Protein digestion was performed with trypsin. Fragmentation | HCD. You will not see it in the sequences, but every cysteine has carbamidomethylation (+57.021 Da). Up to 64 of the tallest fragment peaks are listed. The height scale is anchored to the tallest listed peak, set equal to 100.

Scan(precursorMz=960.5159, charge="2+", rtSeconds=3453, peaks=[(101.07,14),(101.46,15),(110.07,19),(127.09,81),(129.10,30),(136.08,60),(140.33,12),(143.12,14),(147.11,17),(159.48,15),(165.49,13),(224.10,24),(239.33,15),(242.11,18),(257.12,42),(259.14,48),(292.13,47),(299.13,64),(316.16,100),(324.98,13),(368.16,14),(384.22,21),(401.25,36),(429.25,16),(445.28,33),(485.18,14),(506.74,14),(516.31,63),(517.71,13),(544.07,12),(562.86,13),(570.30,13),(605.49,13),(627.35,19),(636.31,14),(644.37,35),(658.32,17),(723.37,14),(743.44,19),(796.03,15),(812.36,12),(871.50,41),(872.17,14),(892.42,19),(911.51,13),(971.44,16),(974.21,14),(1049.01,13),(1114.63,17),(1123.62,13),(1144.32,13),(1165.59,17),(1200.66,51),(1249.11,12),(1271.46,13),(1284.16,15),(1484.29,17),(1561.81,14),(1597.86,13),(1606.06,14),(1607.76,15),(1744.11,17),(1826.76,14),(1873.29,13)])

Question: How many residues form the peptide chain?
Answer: 18 residues long.

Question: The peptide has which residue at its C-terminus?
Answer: K, lysine.

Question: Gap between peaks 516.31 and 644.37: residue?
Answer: Subtraction gives 128.06, which matches the residue mass of glutamine (Q) (128.06).

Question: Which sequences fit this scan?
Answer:
- [Carbamyl]-SKGIYQSLEGAVQAGQLK (95%)

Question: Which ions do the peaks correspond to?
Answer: 147.11 = y(1); 445.28 = y(4); 516.31 = y(5); 644.37 = y(6); 743.44 = y(7); 871.50 = y(9); 1200.66 = y(12); 259.14 = b(2); 316.16 = b(3); 429.25 = b(4); 129.10 = y(1)-18; 627.35 = y(6)-17; 242.11 = b(2)-17; 299.13 = b(3)-17; 401.25 = a(4); 257.12 = int. QAG; 101.07 = imm(Q); 136.08 = imm(Y)

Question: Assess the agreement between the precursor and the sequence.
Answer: Calculated m/z 960.5129 implies an error of +3.1 ppm.

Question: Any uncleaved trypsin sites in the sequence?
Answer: The peptide has 1, after K2.